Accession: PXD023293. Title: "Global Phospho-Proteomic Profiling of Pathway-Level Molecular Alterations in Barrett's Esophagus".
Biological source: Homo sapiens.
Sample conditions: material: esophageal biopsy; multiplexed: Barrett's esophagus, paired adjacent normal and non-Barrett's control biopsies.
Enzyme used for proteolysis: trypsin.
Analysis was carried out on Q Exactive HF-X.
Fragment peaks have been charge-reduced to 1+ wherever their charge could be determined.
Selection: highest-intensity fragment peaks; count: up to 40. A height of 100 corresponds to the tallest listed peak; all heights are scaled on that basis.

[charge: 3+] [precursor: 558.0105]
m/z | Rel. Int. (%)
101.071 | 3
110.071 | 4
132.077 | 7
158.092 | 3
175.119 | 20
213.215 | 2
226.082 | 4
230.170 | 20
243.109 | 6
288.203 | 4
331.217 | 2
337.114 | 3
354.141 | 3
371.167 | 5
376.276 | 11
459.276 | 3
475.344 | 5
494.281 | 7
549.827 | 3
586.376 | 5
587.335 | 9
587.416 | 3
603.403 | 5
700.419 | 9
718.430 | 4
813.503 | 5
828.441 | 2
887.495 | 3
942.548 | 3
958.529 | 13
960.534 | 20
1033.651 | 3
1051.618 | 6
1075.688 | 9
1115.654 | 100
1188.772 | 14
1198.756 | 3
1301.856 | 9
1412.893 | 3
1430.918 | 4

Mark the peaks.
376.28 y1
475.34 y2
603.40 y3
718.43 y4
1075.69 y5
1188.77 y6
1301.86 y7
243.11 b2
371.17 b3
586.38 y3-NH3
700.42 y4-H2O
1412.89 y8-NH3
226.08 b2-NH3
354.14 b3-NH3
1051.62 b7-H2O
101.07 Q immonium
230.17 whole tag

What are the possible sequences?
{"NQQILK(tmt)DQVK(tmt)": "99%"}

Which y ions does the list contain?
y1, y2, y3, y4, y5, y6 and y7.

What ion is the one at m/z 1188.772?
The m/z 1188.772 peak is y6, meaning the last 6 residues (LKDQVK), charge 1+.

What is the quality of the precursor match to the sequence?
Error in ppm: +0.7 (calculated m/z 558.0101).